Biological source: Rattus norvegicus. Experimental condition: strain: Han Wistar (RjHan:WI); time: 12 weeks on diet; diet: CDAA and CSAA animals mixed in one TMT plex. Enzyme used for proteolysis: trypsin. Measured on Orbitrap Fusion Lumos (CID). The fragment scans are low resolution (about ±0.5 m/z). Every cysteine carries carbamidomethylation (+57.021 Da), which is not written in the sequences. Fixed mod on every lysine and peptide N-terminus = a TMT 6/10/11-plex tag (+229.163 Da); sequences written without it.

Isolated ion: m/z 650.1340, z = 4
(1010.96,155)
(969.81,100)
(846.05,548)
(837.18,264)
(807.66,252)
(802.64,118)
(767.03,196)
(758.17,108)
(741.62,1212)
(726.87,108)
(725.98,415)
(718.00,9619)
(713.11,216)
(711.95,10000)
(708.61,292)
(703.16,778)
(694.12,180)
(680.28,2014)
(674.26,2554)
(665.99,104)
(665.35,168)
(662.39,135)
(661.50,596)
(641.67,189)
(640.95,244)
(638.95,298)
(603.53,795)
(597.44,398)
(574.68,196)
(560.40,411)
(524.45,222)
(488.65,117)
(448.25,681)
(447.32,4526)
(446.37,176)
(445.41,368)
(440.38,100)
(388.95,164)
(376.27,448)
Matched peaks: 376.27 (y1 +K), 447.32 (y2 +A), 560.40 (y3 +I), 638.95 (y7++), 703.16 (y8++ +Q), 846.05 (y11++ +SAQ), 597.44 (b9++), 725.98 (b11++ +QE), 680.28 (b14+++ +KET), 718.00 (b15+++ +I), 741.62 (b16+++ +A), 837.18 (y11-H2O++), 524.45 (b8-H2O++)
Leading candidate: HVIQSISAQQEKETIAK - almost certain
Monoisotopic mass: 2596.5157 Da
Error: -3.4 ppm
Share of listed intensity explained: 54%
Backbone bonds with an ion: 7 of 16
Precursor neutral mass: 2596.507 Da